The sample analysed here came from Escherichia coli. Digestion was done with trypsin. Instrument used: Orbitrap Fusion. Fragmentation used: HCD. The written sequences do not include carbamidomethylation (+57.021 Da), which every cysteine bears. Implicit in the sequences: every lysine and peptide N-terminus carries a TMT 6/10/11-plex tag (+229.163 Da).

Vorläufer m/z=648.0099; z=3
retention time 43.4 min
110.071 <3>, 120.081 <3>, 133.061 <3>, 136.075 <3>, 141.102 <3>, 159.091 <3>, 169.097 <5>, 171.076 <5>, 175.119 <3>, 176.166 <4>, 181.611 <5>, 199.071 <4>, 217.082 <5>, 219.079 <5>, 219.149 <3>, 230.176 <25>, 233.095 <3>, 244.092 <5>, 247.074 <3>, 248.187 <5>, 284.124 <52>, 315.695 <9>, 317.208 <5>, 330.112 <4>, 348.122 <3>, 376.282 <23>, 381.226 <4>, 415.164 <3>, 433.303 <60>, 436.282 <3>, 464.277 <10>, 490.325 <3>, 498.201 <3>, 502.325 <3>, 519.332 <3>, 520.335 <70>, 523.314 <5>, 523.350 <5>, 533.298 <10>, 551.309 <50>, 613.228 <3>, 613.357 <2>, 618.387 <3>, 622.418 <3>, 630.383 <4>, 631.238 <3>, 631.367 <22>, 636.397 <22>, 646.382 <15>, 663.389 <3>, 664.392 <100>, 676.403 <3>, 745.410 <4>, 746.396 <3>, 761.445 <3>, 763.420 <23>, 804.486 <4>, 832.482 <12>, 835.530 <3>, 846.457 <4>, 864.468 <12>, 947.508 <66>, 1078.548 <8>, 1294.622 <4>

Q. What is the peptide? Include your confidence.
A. SFSLPADMTDQSGK - 99%

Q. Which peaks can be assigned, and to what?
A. 376.282 = y(1), 433.303 = y(2), 520.335 = y(3), 763.420 = y(5), 864.468 = y(6), 317.208 = b(1), 464.277 = b(2), 551.309 = b(3), 664.392 = b(4), 761.445 = b(5), 832.482 = b(6), 947.508 = b(7), 1078.548 = b(8), 1294.622 = b(10), 502.325 = y(3)-H2O, 630.383 = y(4)-H2O, 631.367 = y(4)-NH3, 315.695 = y(4)-H2O++, 745.410 = y(5)-H2O, 746.396 = y(5)-NH3, 846.457 = y(6)-H2O, 533.298 = b(3)-H2O, 646.382 = b(4)-H2O, 436.282 = a(2), 523.314 = a(3), 636.397 = a(4), 804.486 = a(6), 141.102 = PA-CO internal, 169.097 = PA internal, 199.071 = TD-H2O internal, 217.082 = TD internal, 219.079 = DM-CO internal, 233.095 = MT internal, 244.092 = DQ internal, 247.074 = DM internal, 284.124 = PAD internal, 330.112 = DMT-H2O internal, 348.122 = DMT internal, 120.081 = F immonium

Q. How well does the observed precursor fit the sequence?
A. +8.2 ppm, based on a calculated m/z of 648.0046.

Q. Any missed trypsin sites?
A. No missed sites.